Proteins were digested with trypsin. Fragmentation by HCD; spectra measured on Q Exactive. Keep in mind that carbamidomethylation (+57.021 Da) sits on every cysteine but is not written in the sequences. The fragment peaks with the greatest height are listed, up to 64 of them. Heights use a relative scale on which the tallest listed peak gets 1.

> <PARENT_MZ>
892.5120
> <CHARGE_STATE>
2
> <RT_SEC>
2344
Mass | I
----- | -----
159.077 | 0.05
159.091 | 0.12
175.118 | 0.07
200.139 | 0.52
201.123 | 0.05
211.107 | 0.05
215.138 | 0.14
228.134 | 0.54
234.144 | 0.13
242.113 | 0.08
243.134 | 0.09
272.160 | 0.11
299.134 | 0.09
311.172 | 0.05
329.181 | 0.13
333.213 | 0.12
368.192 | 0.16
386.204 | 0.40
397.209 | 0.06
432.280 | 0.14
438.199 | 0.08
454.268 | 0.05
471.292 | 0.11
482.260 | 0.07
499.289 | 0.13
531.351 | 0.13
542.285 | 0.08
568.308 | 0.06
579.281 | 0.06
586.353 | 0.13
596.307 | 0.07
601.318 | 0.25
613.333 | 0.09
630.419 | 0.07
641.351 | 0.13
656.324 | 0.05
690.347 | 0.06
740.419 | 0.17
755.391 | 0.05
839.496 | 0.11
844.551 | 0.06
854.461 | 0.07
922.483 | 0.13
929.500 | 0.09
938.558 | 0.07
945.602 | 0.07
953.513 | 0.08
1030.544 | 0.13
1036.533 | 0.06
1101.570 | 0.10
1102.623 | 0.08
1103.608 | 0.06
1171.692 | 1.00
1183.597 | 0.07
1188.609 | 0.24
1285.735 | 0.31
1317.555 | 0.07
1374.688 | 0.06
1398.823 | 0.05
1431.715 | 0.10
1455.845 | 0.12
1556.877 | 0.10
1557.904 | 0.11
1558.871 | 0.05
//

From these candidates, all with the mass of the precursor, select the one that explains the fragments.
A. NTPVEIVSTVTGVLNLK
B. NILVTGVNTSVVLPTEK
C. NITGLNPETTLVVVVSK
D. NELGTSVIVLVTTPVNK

C = NITGLNPETTLVVVVSK. Match counts for b and y ions: 0 for A, 2 for B, 18 for C and 0 for D.

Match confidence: confident, 99%
Identified fragments: {"234.144": "y2", "333.213": "y3", "432.280": "y4", "531.351": "y5", "630.419": "y6", "844.551": "y8", "945.602": "y9", "1171.692": "y11", "586.353": "y11++", "1285.735": "y12", "1398.823": "y13", "1455.845": "y14", "1556.877": "y15", "228.134": "b2", "329.181": "b3", "386.204": "b4", "499.289": "b5", "613.333": "b6", "211.107": "b2-NH3", "311.172": "b3-H2O", "368.192": "b4-H2O", "482.260": "b5-NH3", "596.307": "b6-NH3", "200.139": "a2", "471.292": "a5", "159.077": "internal TG", "215.138": "internal IT", "272.160": "internal ITG", "542.285": "internal PETTL", "641.351": "internal PETTLV"}